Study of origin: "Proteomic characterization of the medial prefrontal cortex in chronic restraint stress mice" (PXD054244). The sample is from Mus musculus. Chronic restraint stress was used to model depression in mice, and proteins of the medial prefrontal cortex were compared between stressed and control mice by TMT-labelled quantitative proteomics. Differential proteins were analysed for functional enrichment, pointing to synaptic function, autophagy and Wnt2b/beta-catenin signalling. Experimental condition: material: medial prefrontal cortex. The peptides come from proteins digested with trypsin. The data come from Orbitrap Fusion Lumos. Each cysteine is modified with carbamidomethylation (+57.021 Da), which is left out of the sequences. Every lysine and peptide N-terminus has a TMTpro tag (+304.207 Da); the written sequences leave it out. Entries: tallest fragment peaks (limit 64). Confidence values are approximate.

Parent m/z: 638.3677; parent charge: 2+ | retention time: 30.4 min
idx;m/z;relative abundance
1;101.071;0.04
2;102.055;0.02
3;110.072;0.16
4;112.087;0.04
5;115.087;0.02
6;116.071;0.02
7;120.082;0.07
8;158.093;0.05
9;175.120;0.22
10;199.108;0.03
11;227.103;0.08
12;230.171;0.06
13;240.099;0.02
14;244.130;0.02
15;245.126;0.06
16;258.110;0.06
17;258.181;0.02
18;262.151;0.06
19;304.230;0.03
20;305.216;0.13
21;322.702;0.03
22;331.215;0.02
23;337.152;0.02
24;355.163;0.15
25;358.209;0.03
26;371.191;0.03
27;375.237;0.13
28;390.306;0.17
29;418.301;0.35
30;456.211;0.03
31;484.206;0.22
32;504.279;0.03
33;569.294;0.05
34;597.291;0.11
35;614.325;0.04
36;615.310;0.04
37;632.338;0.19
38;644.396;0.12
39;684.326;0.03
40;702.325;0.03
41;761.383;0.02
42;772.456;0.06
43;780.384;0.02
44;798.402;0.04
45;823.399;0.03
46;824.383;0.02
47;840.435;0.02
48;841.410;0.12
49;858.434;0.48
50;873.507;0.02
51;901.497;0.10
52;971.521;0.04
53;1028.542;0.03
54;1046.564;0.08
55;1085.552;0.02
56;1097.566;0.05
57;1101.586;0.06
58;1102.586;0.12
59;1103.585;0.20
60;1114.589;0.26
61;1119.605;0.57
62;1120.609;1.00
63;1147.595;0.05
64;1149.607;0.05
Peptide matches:
* LPEQELSR - 0.99
Error: +4.2 ppm
Explained intensity: 47%
Cleavages seen: 7 of 7
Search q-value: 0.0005
Protein match: Striatin (Strn, O55106)
Location: 385-392
Protein's organism: Mus musculus
Fragment assignments: Imm-Q = 101.071; Imm-E = 102.055; Imm-R-17 = 112.087; y1-17 = 158.093; y1 = 175.120; y4-17^2 = 244.130; y2-17 = 245.126; y2 = 262.151; intact tag = 305.216; internal-PEQ-18 = 337.152; internal-PEQ = 355.163; y3-17 = 358.209; y3 = 375.237; a1 = 390.306; b1 = 418.301; internal-PEQE = 484.206; y4 = 504.279; internal-PEQEL = 597.291; y5-18 = 614.325; y5-17 = 615.310; y5 = 632.338; b3 = 644.396; internal-PEQELS = 684.326; y6 = 761.383; b4 = 772.456; y7-17 = 841.410; y7 = 858.434; a5 = 873.507; b5 = 901.497